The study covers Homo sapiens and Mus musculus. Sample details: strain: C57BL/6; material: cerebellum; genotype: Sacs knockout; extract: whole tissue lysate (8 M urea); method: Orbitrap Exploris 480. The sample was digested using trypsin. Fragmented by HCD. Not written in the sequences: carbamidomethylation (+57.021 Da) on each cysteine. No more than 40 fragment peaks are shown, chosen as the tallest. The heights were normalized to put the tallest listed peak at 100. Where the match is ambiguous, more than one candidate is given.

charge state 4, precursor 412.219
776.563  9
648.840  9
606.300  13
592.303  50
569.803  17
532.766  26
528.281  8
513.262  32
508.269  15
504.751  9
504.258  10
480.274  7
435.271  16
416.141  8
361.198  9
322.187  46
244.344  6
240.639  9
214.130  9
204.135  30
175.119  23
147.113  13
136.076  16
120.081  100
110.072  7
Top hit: GRFFLDRDGFLFR
How sure: 0.90
Runners-up: GRFFIDRDGFLFR (prob. 0.05)
Elemental formula: C78H112N22O18; Matched intensity: 67%; Bonds covered: 9 of 12; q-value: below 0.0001
Assigned peaks under the best match:
120.081 → Imm-F
175.119 → y1
214.130 → b2
322.187 → y2
361.198 → b3
435.271 → y3
480.274 → a4
504.258 → b8++
504.751 → y8-NH3++
508.269 → b4
513.262 → y8++
532.766 → b9++
569.803 → y9++
606.300 → b10++